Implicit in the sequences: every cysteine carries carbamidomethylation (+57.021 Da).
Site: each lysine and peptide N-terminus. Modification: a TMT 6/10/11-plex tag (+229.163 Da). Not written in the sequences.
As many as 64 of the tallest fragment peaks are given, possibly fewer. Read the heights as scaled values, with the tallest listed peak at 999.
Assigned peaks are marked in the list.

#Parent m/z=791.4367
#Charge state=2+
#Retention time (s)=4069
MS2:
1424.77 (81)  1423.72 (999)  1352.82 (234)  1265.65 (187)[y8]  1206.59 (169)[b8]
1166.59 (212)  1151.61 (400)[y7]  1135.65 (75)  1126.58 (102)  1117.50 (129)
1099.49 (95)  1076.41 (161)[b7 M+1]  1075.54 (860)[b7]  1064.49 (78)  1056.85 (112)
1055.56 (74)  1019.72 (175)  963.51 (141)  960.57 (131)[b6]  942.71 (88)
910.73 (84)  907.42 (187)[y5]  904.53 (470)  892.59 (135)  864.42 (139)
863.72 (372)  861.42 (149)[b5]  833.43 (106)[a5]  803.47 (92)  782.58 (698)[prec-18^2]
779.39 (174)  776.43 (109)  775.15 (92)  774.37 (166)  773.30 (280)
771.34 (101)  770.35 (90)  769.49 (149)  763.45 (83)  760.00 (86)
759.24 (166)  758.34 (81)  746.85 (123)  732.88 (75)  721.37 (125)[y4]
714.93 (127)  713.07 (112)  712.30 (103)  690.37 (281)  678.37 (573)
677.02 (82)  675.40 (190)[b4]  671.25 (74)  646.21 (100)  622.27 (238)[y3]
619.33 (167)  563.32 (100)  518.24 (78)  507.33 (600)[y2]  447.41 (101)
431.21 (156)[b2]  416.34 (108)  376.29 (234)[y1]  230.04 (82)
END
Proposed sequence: SNPFWVDMK (prob. 99%)
Formula: C68[13C]8H114N14[15N]2O18S; Precursor error: +10.2 ppm; Backbone bonds with an ion: 7 of 8; Protein match: D-allose-binding periplasmic protein (alsB, P39265); Residues: 35-43; Organism: Escherichia coli; Termini: one end was not made by the enzyme

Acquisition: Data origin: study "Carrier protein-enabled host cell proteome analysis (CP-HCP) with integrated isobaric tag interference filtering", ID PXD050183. Sampled organism(s): Escherichia coli. The protease here was trypsin. MS instrument: Orbitrap Fusion | fragmentation: CID. Fragment m/z values are accurate only to about 0.5.